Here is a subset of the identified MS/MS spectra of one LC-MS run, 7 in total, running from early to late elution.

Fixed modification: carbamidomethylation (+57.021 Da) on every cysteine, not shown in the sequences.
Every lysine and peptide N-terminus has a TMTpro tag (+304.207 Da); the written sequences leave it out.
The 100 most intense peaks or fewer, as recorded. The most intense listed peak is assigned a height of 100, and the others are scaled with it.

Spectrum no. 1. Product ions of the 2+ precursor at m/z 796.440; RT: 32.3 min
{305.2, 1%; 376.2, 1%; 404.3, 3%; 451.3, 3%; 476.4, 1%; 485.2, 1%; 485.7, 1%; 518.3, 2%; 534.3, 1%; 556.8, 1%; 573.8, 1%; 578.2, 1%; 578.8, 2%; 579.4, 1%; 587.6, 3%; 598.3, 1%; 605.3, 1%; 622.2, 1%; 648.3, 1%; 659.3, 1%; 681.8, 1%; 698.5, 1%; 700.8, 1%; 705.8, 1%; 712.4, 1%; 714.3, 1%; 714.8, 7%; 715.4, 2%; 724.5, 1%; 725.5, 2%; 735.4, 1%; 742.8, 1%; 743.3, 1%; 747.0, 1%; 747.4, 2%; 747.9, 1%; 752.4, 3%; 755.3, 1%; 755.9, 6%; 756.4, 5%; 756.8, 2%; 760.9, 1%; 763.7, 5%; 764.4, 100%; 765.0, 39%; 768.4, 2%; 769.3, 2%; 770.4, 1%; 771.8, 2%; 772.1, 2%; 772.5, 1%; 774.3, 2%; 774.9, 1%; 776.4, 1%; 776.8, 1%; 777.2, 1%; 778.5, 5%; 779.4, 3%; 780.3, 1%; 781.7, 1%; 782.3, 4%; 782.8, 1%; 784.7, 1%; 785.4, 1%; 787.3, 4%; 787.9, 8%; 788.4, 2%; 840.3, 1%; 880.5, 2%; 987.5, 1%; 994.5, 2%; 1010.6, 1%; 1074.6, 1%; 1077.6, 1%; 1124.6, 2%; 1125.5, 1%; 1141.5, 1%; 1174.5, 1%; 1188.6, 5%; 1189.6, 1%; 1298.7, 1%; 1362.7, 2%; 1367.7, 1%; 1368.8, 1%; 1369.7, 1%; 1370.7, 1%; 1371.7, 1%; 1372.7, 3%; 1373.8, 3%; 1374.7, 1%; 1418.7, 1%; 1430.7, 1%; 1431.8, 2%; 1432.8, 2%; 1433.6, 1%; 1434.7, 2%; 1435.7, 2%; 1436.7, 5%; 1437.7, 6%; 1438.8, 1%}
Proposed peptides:
1. VNSFQNM(ox)K [90%]
Fragment ions: 1188.6 y7, 787.3 parent-18^2, 404.3 b1, 752.4 b4, 451.3 y1, 880.5 b5, 994.5 b6, 1189.6 y7 iso1

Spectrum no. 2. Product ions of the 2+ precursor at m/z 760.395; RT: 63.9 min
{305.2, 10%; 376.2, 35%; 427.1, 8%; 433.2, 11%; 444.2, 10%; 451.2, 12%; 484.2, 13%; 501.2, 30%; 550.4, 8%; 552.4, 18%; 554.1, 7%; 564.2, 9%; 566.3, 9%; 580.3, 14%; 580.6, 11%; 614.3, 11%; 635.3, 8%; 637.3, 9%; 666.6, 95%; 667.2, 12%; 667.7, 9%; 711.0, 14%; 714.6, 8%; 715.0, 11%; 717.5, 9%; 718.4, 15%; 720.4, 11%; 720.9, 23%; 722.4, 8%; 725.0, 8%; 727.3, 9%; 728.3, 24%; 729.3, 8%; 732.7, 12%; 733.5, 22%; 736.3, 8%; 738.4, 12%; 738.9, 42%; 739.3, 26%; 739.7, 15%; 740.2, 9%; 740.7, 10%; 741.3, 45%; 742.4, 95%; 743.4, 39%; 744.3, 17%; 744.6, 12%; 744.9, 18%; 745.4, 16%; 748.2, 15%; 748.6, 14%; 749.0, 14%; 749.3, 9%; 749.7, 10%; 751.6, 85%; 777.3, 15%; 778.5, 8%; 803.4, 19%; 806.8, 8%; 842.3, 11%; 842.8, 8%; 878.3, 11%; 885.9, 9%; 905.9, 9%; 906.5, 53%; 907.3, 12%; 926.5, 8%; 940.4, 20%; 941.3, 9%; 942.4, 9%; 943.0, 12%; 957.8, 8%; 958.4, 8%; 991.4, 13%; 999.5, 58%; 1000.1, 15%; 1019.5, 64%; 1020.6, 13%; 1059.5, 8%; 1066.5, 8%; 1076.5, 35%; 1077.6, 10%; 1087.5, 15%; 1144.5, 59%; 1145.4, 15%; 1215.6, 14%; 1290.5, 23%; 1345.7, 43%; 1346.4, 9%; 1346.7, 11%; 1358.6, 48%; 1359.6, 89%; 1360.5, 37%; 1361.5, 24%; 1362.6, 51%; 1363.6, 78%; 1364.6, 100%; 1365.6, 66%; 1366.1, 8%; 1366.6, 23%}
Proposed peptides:
1. AGFYYIGPGDR [99%]
Fragment ions: 751.6 parent-18^2, 1019.5 b6, 1144.5 y10, 906.5 b5, 1345.7 b10, 1076.5 b7, 376.2 b1, 501.2 y5, 940.4 y8, 552.4 a3, 1145.4 y10 iso1, 1087.5 y9, 777.3 y7, 580.3 b3, 484.2 y5-17, 1020.6 b6 iso1, 907.3 b5 iso1, 433.2 b2, 614.3 y6, 444.2 y4, 1077.6 b7 iso1, 941.3 y8 iso1, 778.5 y7 iso1, 1059.5 b7-17, 427.1 y4-17

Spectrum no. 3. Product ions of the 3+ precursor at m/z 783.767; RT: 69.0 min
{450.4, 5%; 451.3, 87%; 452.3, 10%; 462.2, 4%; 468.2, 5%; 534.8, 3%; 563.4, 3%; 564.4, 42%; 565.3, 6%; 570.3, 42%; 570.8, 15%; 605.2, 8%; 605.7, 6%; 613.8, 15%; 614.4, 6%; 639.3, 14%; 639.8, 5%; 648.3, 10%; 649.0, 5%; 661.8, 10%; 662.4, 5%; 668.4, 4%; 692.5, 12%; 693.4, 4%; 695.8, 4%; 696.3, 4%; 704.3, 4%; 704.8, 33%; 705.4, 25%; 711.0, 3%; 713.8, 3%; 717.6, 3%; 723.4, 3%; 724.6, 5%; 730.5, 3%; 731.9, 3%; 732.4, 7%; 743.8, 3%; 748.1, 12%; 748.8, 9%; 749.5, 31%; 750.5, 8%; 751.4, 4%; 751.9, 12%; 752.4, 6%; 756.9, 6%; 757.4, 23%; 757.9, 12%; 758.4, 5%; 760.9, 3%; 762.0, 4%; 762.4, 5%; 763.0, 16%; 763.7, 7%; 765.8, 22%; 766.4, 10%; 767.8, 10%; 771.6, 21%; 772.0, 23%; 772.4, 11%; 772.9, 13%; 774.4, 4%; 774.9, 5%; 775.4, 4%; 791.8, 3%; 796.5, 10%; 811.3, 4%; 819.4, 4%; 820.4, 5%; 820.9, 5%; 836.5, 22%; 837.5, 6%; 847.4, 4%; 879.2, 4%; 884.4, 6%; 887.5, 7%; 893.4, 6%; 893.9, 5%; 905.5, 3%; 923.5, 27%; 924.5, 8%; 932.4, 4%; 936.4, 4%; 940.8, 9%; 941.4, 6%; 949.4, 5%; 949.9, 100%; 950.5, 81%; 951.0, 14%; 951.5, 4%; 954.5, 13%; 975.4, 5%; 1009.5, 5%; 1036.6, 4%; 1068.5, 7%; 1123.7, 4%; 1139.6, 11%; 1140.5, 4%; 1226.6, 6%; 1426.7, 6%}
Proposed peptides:
1. YSLQSANASSLSSGQLK [99%]
Fragment ions: 949.9 b16^2, 451.3 y1, 570.3 b8^2, 564.4 y2, 704.8 b11-18^2, 749.5 y4, 923.5 y6, 757.4 b12^2, 836.5 y5, 613.8 b9^2, 954.5 b6, 692.5 y3, 1139.6 b8, 796.5 b4, 452.3 y1 iso1, 648.3 b10-18^2, 924.5 y6 iso1, 750.5 y4 iso1, 1068.5 b7, 732.4 y4-17, 1226.6 b9, 565.3 y2 iso1, 1426.7 b11, 837.5 y5 iso1, 468.2 b1, 668.4 b3, 1123.7 y8, 1140.5 b8 iso1, 693.4 y3 iso1, 1036.6 y7, 713.8 b11^2

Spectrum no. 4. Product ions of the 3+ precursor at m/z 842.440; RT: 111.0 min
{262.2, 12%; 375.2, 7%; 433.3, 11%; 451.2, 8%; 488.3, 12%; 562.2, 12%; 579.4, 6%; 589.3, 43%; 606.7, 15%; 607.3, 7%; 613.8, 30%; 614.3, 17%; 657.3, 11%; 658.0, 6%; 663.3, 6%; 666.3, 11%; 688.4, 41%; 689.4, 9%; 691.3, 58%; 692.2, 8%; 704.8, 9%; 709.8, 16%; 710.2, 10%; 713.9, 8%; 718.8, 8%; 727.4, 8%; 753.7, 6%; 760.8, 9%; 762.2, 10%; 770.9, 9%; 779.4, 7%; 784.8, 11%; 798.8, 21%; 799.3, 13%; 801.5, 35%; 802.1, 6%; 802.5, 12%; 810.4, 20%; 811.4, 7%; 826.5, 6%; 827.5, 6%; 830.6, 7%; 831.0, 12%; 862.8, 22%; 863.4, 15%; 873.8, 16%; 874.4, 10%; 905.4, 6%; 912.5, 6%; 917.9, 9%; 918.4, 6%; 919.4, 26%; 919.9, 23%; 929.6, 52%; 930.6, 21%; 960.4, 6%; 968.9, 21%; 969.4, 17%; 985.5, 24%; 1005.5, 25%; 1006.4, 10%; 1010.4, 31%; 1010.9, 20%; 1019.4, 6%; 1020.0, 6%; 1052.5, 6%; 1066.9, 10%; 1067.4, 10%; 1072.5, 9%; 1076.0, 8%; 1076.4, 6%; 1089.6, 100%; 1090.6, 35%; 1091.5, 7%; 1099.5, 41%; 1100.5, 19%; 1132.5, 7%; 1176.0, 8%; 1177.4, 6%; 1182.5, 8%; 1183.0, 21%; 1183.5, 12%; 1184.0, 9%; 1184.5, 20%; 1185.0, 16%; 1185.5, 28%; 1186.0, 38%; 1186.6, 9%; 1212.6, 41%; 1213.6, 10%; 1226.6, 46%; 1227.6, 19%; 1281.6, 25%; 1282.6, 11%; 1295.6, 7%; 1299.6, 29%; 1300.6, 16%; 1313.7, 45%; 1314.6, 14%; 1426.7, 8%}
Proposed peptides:
1. QEEFFNLSHCQLVTLISR [99%]
Fragment ions: 1089.6 y9, 691.3 b3, 929.6 y8, 1226.6 y10, 1313.7 y11, 589.3 y5, 1099.5 b6, 688.4 y6, 1212.6 b7, 1090.6 y9 iso1, 801.5 y7, 1010.4 b14-18^2, 613.8 y10^2, 1299.6 b8, 919.4 b12^2, 1281.6 b8-18, 985.5 b5, 862.8 b11^2, 798.8 b10^2, 930.6 y8 iso1, 968.9 b13^2, 1227.6 y10 iso1, 1100.5 b6 iso1, 1300.6 b8 iso1, 1314.6 y11 iso1, 562.2 b2, 488.3 y4, 262.2 y2, 433.3 b1, 657.3 y11^2, 1213.6 b7 iso1, 770.9 y13^2, 689.4 y6 iso1, 917.9 y15^2, 1072.5 y9-17, 718.8 b9^2, 692.2 b3 iso1, 713.9 y12^2, 1076.0 b15^2, 1176.0 b17^2, 1426.7 y12, 1132.5 b16^2, 375.2 y3, 912.5 y8-17, 663.3 a3, 1020.0 b14^2

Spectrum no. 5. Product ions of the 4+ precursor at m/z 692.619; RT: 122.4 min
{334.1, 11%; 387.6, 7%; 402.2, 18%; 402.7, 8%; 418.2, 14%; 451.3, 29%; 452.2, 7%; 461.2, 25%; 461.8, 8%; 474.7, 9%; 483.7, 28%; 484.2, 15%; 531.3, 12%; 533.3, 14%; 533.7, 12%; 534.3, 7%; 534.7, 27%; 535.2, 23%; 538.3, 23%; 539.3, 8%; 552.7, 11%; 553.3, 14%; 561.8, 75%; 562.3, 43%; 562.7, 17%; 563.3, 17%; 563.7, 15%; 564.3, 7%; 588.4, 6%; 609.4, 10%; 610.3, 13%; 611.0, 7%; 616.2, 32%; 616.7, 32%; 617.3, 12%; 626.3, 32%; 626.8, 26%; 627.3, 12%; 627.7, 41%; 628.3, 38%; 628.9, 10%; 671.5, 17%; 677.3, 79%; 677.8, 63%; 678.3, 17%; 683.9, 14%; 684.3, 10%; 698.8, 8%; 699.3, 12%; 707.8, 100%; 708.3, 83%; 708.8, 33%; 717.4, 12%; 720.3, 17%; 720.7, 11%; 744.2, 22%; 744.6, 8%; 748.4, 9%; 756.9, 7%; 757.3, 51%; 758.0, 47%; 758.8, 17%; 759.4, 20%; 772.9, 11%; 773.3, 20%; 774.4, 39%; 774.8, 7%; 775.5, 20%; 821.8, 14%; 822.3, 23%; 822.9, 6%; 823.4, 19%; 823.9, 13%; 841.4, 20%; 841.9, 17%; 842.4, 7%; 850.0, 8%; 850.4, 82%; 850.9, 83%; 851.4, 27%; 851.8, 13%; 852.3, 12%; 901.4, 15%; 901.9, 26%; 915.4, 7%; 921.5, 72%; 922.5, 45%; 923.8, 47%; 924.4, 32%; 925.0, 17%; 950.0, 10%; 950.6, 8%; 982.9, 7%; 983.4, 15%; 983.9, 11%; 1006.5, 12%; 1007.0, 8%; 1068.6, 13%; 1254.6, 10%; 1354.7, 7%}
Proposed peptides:
1. ILGEGFFGEVYEGVYTNHK [99%]
Fragment ions: 707.8 y9^2, 850.9 y12^2, 677.3 b10^2, 921.5 b6, 757.3 y10^2, 923.8 y13^2, 922.5 b6 iso1, 627.7 b9^2, 774.4 b5, 616.7 y13^3, 626.3 y8^2, 451.3 y1, 402.2 y4^2, 901.4 b14^2, 821.8 y11^2, 418.2 b1, 1068.6 b7, 717.4 b4, 531.3 b2, 1254.6 b9, 452.2 y1 iso1, 982.9 b15^2

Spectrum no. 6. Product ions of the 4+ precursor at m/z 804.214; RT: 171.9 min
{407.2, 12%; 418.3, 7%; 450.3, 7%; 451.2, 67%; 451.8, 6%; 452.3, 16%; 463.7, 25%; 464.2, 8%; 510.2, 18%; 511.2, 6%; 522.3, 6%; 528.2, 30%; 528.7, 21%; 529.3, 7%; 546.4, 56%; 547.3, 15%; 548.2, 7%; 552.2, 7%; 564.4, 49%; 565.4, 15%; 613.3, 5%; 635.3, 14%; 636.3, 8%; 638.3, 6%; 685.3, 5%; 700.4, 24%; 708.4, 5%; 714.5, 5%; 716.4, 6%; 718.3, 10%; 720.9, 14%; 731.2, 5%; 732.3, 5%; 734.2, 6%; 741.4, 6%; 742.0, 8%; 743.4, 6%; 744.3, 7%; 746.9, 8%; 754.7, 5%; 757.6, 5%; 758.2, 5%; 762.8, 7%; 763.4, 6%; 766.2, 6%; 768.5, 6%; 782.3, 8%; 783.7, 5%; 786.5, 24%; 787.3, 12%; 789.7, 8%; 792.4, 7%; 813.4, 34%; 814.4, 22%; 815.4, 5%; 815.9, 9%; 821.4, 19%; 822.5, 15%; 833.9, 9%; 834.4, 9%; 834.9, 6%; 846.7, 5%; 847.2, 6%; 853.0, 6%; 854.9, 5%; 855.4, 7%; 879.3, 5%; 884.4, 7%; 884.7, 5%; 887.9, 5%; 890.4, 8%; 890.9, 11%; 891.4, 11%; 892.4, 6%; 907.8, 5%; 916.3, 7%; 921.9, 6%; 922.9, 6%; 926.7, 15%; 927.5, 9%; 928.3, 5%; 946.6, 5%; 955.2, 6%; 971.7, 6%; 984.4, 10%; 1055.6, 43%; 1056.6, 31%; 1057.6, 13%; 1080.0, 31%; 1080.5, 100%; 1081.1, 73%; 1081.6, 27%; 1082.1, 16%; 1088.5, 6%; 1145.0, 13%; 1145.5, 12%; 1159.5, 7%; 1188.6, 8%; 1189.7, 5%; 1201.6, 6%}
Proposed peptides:
1. LQPGLLEPSELQGLGALEATAWALK [99%]
Fragment ions: 1080.5 y18^2, 451.2 y1, 546.4 b2 or y2-18, 564.4 y2, 1055.6 b7, 813.4 b5, 1056.6 b7 iso1, 528.2 b7^2 or b2-18, 700.4 b4, 814.4 b5 iso1, 821.4 y4, 926.7 b6, 565.4 y2 iso1, 635.3 y3, 1145.0 y19^2, 927.5 b6 iso1, 833.9 b13^2, 890.4 b14^2, 418.3 b1

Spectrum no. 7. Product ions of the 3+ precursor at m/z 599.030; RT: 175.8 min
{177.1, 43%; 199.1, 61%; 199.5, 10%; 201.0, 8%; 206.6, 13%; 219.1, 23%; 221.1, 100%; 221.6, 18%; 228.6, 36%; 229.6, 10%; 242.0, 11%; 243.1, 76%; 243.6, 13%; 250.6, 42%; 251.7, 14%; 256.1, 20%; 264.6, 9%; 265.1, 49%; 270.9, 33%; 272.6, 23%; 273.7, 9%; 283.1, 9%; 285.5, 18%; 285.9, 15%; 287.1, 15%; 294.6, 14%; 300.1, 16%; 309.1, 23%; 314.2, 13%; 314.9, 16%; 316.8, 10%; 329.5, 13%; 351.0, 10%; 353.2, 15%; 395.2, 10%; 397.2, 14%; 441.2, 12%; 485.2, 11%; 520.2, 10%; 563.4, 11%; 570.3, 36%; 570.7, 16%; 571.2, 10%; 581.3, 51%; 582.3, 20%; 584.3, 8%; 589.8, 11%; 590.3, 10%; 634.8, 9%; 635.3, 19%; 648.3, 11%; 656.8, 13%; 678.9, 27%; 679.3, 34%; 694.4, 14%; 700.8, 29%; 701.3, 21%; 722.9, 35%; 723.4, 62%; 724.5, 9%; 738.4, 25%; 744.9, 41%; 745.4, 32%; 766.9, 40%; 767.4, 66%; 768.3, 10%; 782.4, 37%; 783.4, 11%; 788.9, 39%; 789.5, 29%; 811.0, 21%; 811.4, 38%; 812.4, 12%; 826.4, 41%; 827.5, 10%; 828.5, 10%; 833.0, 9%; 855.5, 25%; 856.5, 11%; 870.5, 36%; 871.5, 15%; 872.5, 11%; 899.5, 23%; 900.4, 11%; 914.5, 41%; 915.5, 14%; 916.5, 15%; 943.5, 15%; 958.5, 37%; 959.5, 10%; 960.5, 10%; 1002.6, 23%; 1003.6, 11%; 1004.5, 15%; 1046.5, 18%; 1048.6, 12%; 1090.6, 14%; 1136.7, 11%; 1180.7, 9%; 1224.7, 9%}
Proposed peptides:
1. MLRRPAPALAPAAR [90%]
Fragment ions: 243.1 y5^2, 811.4 b13^2, 958.5 b5, 1090.6 y11, 485.2 y5, 959.5 b5 iso1

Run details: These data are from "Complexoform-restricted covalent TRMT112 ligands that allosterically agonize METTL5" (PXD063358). The sample was taken from Homo sapiens. Recorded for this sample: strain: Ramos; material: cells; extract: streptavidin enrichment of probe-labelled proteins (protein-directed ABPP); method: TMT multiplex, MS3, Orbitrap; multiplexed conditions: DMSO or competitors FWG-1A, FWG-1B, FWG-2A, FWG-2B (50 µM, 3 h) followed by alkyne probes FWG-3A, FWG-3B, FWG-4A, FWG-4B (10 µM, 1 h); fraction: 09. Proteins were digested with trypsin. MS2 fragmentation method: CID. Fragment tolerance: 0.5 m/z.